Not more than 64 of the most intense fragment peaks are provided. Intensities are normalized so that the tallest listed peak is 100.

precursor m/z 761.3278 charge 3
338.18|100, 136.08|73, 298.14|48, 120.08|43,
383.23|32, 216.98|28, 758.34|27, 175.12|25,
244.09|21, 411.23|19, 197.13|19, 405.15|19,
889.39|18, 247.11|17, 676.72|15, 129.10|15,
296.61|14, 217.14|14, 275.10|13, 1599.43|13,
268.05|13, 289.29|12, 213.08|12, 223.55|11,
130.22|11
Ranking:
- HNPEFTMMELYMAYADYR, 0.60
Fragment ions: 175.12 is y1+ | 338.18 is y2+ | 758.34 is y6+ | 889.39 is y7+ | 120.08 is imm. F | 136.08 is imm. Y

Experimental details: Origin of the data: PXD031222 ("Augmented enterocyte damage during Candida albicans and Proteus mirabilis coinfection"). The study covers Candida albicans and Proteus mirabilis HI4320. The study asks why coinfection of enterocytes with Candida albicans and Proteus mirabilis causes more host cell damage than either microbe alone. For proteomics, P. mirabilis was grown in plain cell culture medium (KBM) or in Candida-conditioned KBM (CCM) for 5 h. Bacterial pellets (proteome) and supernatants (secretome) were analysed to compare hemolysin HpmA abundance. Sample conditions: strain: HI4320; medium: KBM cell culture medium; treatment: none (unconditioned medium); time: 5 h. The sample was digested using trypsin. Data acquired on Q Exactive HF.